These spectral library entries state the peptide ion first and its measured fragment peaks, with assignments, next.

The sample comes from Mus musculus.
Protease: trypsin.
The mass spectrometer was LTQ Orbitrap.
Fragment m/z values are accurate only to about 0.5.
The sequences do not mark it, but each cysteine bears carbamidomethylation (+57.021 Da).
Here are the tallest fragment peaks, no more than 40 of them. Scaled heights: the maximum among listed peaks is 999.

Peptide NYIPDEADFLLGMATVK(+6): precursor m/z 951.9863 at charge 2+
1) 373.48   53
2) 391.21   275 <b3>
3) 392.28   51 <b3 13C>
4) 555.13   39 <y5>
5) 612.39   106 <y6>
6) 725.19   47 <y7>
7) 743.74   46
8) 754.72   37
9) 756.89   300 <y14(2+)>
10) 764.31   38
11) 803.18   39 <b7>
12) 813.43   214 <y15(2+)>
13) 829.65   44
14) 865.88   56
15) 886.37   49
16) 899.30   86
17) 909.22   215
18) 916.50   48
19) 930.21   110
20) 931.13   50
21) 934.26   167
22) 935.22   280
23) 1059.80   37
24) 1100.32   44 <y10>
25) 1103.22   42
26) 1128.52   41
27) 1171.26   74 <y11>
28) 1178.35   61 <b10>
29) 1274.42   69 <b11-NH3>
30) 1291.35   67 <b11>
31) 1311.49   95
32) 1399.49   65
33) 1479.11   45
34) 1500.45   40
35) 1505.72   39
36) 1512.37   999 <y14>
37) 1513.51   706 <y14 13C>
38) 1533.67   55
39) 1550.38   63 <b14>
40) 1640.42   46
Conf.: high

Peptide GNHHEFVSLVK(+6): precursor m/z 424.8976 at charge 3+
1) 269.12   156
2) 288.29   154 <b5(2+)>
3) 334.12   106
4) 347.86   197
5) 349.14   109
6) 352.25   394
7) 353.33   256
8) 361.67   310 <b6(2+)>
9) 380.12   113
10) 388.02   412
11) 388.82   327
12) 393.89   161
13) 394.50   111
14) 397.52   236
15) 399.97   353
16) 401.05   515
17) 402.08   302
18) 403.00   177
19) 405.49   144
20) 406.19   999
21) 407.21   527
22) 409.18   266
23) 410.07   340
24) 411.11   313
25) 412.16   418
26) 413.35   873
27) 415.14   780
28) 416.17   617
29) 418.05   441
30) 446.22   183 <b4>
31) 452.33   403 <y4>
32) 483.13   163 <y8(2+)>
33) 488.63   135
34) 497.59   134
35) 502.17   231
36) 503.00   155
37) 511.22   395 <b9(2+)>
38) 551.46   633 <y5 or y9(2+)>
39) 560.97   291 <b10(2+)>
40) 580.29   128
Conf.: high

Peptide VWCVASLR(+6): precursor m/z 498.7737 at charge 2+
1) 187.04   81
2) 241.20   27
3) 258.23   69 <a2>
4) 286.08   224 <b2>
5) 294.32   29 <y2>
6) 347.21   22
7) 380.63   31
8) 381.44   107 <y3>
9) 426.23   21
10) 441.78   86
11) 446.12   172 <b3>
12) 449.24   105 <y7(2+)>
13) 452.33   215 <y4>
14) 454.23   49
15) 458.28   55
16) 462.53   26
17) 463.30   29
18) 466.32   40
19) 468.31   25
20) 469.20   53
21) 477.02   23
22) 480.34   67
23) 481.26   64
24) 482.27   23
25) 486.33   41
26) 489.58   225 <precursor-H2O(2+)>
27) 490.50   88
28) 491.82   45
29) 514.61   30
30) 545.24   68 <b4>
31) 550.77   69
32) 551.41   239 <y5>
33) 557.87   24
34) 613.68   22
35) 615.74   33
36) 616.35   56 <b5>
37) 644.74   23
38) 661.24   24
39) 710.70   101
40) 711.44   999 <y6>
Conf.: high

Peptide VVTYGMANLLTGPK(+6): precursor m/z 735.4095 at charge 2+
1) 307.27   146 <y3>
2) 408.35   178 <y4>
3) 445.22   44 <b4-H2O>
4) 470.28   68
5) 488.32   107
6) 521.47   87 <y5>
7) 586.04   42 <y11(2+)>
8) 627.61   77 <y12-H2O(2+)>
9) 633.35   87 <b6-H2O>
10) 634.57   101 <y6>
11) 636.25   501 <y12(2+)>
12) 651.22   85
13) 691.40   80
14) 692.43   180
15) 704.26   105
16) 716.38   54
17) 717.46   192
18) 718.25   93
19) 722.38   150 <b7>
20) 724.56   47
21) 726.24   999 <precursor-H2O(2+)>
22) 727.12   74
23) 748.52   168 <y7>
24) 818.76   57
25) 819.57   201 <y8>
26) 949.54   84 <b9>
27) 950.69   120 <y9>
28) 981.89   139
29) 982.57   596
30) 1006.77   64
31) 1007.63   297 <y10>
32) 1044.37   78
33) 1062.56   116 <b10>
34) 1068.72   44
35) 1069.55   378
36) 1145.44   93
37) 1163.64   121 <b11>
38) 1170.73   118 <y11>
39) 1182.52   42
40) 1271.65   115 <y12>
Conf.: high